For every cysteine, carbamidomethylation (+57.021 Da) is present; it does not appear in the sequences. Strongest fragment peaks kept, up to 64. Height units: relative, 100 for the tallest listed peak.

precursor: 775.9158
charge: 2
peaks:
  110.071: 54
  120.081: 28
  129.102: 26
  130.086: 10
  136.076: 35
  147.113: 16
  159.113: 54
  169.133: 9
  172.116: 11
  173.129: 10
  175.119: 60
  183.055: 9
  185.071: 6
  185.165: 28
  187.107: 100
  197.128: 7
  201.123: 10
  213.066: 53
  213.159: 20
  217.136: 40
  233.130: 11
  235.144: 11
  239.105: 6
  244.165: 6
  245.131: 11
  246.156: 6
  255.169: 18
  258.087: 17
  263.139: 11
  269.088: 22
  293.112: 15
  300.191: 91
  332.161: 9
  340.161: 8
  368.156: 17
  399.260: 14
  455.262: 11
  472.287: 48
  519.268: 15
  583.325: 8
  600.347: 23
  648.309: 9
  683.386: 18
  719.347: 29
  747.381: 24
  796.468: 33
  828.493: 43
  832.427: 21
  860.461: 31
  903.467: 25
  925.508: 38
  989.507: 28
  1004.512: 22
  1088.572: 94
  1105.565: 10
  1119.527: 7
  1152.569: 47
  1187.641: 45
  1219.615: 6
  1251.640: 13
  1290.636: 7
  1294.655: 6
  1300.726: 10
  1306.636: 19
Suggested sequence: SVIVYELM[Oxidation]QPTVR
Probability: 0.99
Modifications: oxidation on M8
Calculated mass: 1549.8174 Da
Matched intensity: 53%
Cleavages seen: 9 of 12
Order not fixed by the main ion series: S1-V2, P10-V12
Interpreted peaks: 136.076 -> imm Y | 159.113 -> a2 | 175.119 -> y1 | 187.107 -> b2 | 300.191 -> b3 | 399.260 -> b4 | 455.262 -> y4-NH3 | 472.287 -> y4 | 583.325 -> y5-NH3 | 600.347 -> y5 | 683.386 -> y6-CH4SO | 747.381 -> y6 | 796.468 -> y7-CH4SO | 860.461 -> y7 | 925.508 -> y8-CH4SO | 989.507 -> y8 | 1088.572 -> y9-CH4SO | 1152.569 -> y9 | 1187.641 -> y10-CH4SO | 1251.640 -> y10 | 1300.726 -> y11-CH4SO

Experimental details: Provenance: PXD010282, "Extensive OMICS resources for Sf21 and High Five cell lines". Species in the dataset: Spodoptera frugiperda and Trichoplusia ni. Experimental condition: strain: Sf21; material: cells; extract: tryptic peptides, high pH reversed-phase prefractionated; method: MaxQuant Andromeda peak list, HCD FTMS. The enzyme used for digestion was trypsin. These are deconvoluted peaks, so an ion of higher charge, the precursor included, can appear at its 1+ m/z.